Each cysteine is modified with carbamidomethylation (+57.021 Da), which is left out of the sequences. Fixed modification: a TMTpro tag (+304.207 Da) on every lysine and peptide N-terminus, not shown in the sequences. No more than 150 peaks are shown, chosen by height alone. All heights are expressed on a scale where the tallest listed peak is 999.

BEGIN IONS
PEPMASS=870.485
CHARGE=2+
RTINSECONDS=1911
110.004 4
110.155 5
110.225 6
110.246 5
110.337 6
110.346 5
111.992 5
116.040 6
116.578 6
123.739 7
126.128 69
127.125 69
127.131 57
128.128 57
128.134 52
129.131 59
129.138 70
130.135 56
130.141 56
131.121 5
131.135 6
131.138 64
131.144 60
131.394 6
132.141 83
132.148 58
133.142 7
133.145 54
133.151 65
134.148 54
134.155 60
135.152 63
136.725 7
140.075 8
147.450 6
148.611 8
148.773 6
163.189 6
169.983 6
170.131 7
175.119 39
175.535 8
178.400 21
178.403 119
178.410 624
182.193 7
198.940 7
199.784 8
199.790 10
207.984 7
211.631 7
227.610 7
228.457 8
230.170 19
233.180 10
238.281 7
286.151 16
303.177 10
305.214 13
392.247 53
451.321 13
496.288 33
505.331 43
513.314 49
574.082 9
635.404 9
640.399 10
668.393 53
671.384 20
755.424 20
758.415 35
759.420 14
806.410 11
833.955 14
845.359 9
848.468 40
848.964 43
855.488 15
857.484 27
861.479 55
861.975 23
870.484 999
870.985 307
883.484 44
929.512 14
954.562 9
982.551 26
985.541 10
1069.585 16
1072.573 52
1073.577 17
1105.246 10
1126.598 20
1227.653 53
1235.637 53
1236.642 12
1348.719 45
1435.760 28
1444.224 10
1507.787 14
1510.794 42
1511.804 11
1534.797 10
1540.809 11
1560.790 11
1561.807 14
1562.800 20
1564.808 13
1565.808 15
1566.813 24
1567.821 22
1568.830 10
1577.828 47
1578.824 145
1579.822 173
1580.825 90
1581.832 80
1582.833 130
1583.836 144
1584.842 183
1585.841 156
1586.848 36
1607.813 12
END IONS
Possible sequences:
1) SLYSQVSGTPLQR (confidence 99%)
Modified residues: only the fixed ones
Elemental formula: C70[13C]7H127N19[15N]2O24
Monoisotopic mass: 1738.9538 Da
Matched intensity: 56%
Cleavages seen: 11 of 12
From protein: Protein ITPRID2 (ITPRID2, P28290)
Position in protein: 255-267
Organism: Homo sapiens
Order taken from the database: P10-L11
Labelled peaks: precursor++ at 870.484 | precursor++ iso1 at 870.985 | reporter ion at 132.141 | reporter ion at 129.138 | reporter ion at 127.125 | reporter ion at 126.128 | reporter ion at 133.151 | reporter ion at 131.138 | reporter ion at 135.152 | reporter ion at 131.144 | reporter ion at 134.155 | reporter ion at 129.131 | reporter ion at 132.148 | reporter ion at 127.131 | reporter ion at 128.128 | reporter ion at 130.141 | reporter ion at 130.135 | precursor-H2O++ at 861.479 | reporter ion at 133.145 | reporter ion at 134.148 | b3+ at 668.393 | y11+ at 1235.637 | b9+ at 1227.653 | b1+ at 392.247 | reporter ion at 128.134 | y10+ at 1072.573 | y4+ at 513.314 | y12+ at 1348.719 | b5+ at 883.484 | b2+ at 505.331 | y1+ at 175.119 | y7+ at 758.415 | y4-NH3+ at 496.288 | y8+ at 857.484 | b6+ at 982.551 | precursor-H2O++ iso1 at 861.975 | y6+ at 671.384 | b4+ at 755.424 | b8+ at 1126.598 | y10+ iso1 at 1073.577 | y2-NH3+ at 286.151 | b7+ at 1069.585 | a5+ at 855.488 | y7+ iso1 at 759.420 | cleaved tag at 305.214 | y11+ iso1 at 1236.642 | a3+ at 640.399 | y9+ at 985.541 | y2+ at 303.177 | a6+ at 954.562 | reporter ion at 133.142 | reporter ion at 131.135

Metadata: Source species: Homo sapiens. Conditions of this sample: strain: HCT116; material: cell lysate; extract: soluble fraction after 48-58 °C heat gradient; multiplexed treatments: water control, O-acetyl-ADP-ribose, ADP-ribose, nicotinamide, NAD, AMP (1 mM each). Digestion of the proteins employed trypsin. The instrument was Orbitrap Fusion Lumos, and the fragmentation method was HCD.